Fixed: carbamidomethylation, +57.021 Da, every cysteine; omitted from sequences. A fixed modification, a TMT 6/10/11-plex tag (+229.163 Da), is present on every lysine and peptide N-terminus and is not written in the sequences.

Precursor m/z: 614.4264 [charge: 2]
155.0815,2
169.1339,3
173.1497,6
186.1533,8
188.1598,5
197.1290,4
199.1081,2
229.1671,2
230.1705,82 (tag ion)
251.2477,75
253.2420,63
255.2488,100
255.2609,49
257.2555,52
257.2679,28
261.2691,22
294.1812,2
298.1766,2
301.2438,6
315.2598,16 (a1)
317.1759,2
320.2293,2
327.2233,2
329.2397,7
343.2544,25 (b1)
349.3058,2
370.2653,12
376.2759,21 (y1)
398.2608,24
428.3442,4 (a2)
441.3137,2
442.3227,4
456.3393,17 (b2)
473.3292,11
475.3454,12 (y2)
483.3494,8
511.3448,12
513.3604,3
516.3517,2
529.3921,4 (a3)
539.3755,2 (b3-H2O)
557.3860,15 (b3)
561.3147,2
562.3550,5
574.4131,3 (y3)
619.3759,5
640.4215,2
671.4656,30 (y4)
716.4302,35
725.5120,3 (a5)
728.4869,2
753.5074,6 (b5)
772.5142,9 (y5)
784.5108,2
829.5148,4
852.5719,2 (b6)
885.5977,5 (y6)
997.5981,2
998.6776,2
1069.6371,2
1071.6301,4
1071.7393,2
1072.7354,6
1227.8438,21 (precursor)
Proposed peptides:
1. LLTPVVK (confidence 99%)
PTMs: only the fixed ones; Molecular formula: C53[13C]8H108N10[15N]2O13; Error: +1.2 ppm; Share of listed intensity explained: 32%; Bonds covered: 6 of 6; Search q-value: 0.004; Species: Cyprinodon variegatus; Measured neutral mass: 1226.838 Da

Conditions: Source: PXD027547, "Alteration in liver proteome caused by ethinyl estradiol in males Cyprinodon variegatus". The sample was obtained from Cyprinodon variegatus. The sample: run type: fraction series; material: liver; sex: male; TMT mix: 5 ethinyl estradiol 100 ng/L pools and 5 solvent control (DMSO) pools; time: 7 days exposure. The enzyme used for digestion was trypsin. Instrument | LTQ Orbitrap Elite.